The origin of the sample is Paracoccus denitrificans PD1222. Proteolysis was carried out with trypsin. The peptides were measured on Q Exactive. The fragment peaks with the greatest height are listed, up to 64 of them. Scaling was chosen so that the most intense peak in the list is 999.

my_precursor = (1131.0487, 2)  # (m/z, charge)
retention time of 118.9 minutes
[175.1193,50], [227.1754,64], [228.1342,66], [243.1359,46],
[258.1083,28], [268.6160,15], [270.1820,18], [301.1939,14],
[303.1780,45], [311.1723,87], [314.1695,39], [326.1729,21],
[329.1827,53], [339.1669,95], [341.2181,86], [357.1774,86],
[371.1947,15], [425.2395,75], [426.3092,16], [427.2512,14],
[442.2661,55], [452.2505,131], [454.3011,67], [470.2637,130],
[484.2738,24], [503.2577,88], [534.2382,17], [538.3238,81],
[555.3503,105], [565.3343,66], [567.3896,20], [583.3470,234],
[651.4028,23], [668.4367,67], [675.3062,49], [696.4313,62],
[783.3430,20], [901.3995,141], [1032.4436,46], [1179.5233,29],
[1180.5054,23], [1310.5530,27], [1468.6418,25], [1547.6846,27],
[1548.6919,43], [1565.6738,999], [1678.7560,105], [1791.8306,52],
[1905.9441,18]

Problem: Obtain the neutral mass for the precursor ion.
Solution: (m/z − 1.00728) × 2 = 2260.083 Da.

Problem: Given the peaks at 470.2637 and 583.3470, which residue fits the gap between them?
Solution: Difference 113.0833, in line with leucine or isoleucine (L/I) (residue mass 113.0841).

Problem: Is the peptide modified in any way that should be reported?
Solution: No, none.

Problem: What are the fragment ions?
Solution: y1 = 175.1193 | y3 = 303.1780 | y5 = 503.2577 | y7 = 675.3062 | y9 = 901.3995 | y10 = 1032.4436 | y11 = 1179.5233 | y12 = 1310.5530 | y15 = 1565.6738 | y15²⁺ = 783.3430 | y16 = 1678.7560 | y17 = 1791.8306 | b3 = 258.1083 | b4 = 357.1774 | b5 = 470.2637 | b6 = 583.3470 | b7 = 696.4313 | b4-H2O = 339.1669 | b5-H2O = 452.2505 | b6-H2O = 565.3343 | a4 = 329.1827 | a5 = 442.2661 | a6 = 555.3503 | a7 = 668.4367 | int LL = 227.1754 | int AGV = 228.1342 | int GVL = 270.1820 | int AGVL = 341.2181 | int PGTMF = 534.2382

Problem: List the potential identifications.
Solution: EAGVLLLPGTMFMPEGDAEGAR (almost certain, 99%)